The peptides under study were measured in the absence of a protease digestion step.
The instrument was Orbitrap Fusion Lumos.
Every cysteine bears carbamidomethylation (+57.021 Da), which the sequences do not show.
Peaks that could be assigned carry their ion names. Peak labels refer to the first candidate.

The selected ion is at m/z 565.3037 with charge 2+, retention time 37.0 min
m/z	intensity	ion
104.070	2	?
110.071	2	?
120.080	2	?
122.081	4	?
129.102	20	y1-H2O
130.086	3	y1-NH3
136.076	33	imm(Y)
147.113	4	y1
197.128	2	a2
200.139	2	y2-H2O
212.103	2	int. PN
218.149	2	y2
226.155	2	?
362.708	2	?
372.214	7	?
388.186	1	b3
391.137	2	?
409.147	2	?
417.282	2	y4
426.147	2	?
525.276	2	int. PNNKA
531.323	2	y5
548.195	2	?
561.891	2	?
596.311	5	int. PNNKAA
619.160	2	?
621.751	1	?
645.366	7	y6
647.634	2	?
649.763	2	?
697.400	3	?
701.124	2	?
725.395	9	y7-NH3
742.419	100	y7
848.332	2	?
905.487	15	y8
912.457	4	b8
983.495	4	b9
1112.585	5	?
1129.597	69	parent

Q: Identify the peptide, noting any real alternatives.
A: (pyro)-QLYPNNKAAK
Confidence: 0.99

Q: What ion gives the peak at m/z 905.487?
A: The peak at m/z 905.487 comes from y8, that is, the last 8 residues (YPNNKAAK), charge 1+.

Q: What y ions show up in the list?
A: y1, y2, y4, y5, y6, y7 and y8.

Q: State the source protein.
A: Peptidyl-prolyl cis-trans isomerase FKBP4 (FKBP4, Q02790), residues 381 to 390.